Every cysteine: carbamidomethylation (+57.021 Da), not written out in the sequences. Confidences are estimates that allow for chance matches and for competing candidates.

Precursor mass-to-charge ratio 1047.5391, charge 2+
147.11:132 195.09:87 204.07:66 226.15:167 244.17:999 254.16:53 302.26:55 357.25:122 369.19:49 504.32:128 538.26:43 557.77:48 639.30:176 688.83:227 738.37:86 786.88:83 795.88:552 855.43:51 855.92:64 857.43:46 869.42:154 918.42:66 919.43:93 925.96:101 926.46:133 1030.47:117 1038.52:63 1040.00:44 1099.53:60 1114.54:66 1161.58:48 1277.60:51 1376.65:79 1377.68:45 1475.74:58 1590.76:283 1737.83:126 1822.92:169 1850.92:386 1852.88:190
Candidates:
- GHTELYRGAEYVVDFLPK (0.98)
PTMs: none; Molecular formula: C97H144N24O28; Precursor mass error: +2.6 ppm; Explained intensity: 82%; Backbone bonds with an ion: 11 of 17; Observed mass: 2093.064 Da; Order not fixed by the main ion series: G1-H2, T3-L5, Y6-R7, G8-E10
Peaks accounted for: 147.11 is y_1 | 195.09 is b_2 | 226.15 is y_2-H2O | 244.17 is y_2 | 357.25 is y_3 | 504.32 is y_4 | 538.26 is b_5 | 557.77 is b_10++ | 639.30 is b_11++ | 688.83 is b_12++ | 738.37 is b_13++ | 786.88 is b_14-H2O++ | 795.88 is b_14++ | 857.43 is b_7 | 869.42 is b_15++ | 925.96 is b_16++ | 926.46 is b_16++ 13C | 1038.52 is precursor-H2O++ | 1114.54 is b_10 | 1277.60 is b_11 | 1376.65 is b_12 | 1475.74 is b_13 | 1590.76 is b_14 | 1737.83 is b_15 | 1822.92 is a_16 | 1850.92 is b_16

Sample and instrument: For digestion, trypsin was used. Instrument used: Q Exactive HF-X. Fragmentation used: HCD.